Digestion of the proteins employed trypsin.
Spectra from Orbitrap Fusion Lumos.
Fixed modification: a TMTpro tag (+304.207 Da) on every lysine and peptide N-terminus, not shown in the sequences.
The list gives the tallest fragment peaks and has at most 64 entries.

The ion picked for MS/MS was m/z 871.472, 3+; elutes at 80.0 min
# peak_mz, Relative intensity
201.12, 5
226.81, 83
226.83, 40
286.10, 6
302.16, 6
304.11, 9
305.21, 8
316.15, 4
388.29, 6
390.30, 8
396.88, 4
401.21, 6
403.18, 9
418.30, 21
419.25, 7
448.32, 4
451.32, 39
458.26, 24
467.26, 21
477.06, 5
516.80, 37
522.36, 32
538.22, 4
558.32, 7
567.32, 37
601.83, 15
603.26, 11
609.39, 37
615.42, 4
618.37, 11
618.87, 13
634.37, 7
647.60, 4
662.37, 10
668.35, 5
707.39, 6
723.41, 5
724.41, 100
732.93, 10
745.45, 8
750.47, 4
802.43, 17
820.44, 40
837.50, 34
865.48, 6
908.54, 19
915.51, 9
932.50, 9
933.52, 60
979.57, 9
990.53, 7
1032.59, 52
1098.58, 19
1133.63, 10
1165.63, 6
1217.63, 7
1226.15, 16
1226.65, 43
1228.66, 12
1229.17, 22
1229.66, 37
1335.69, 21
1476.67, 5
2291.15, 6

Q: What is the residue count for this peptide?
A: The peptide is 20 residues long.

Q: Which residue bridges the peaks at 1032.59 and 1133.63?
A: The separation is 101.04, consistent with threonine (T) at residue mass 101.05.

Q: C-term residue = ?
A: That is lysine (K).

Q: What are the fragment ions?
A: y1 +K at 451.32, y2 +A at 522.36, y3 +S at 609.39, b1 +I at 418.30, b3 +ED at 662.37, b5 +GT at 820.44, b6 +I at 933.52, b7 +V at 1032.59, b8 +T at 1133.63, b10 +SD at 1335.69, b5-18 at 802.43, b6-18 at 915.51, a1 at 390.30, a3 at 634.37, precursor-18^3 at 865.48, int. TSD-18 at 286.10, int. TSD at 304.11, int. SDI at 316.15, int. VTSD at 403.18, intact tag at 305.21

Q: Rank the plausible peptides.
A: IEDGTIVTSDIADAAINSAK [0.90]

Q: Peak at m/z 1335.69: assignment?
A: m/z 1335.69 = b10; the first 10 residues (IEDGTIVTSD), charge 1+.

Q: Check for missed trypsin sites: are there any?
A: Missed cleavages: none.

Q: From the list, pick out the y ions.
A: y1, y2 and y3.

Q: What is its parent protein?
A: Cell wall surface anchor family protein (Bd2872, Q6MJA9), residues 392 to 411.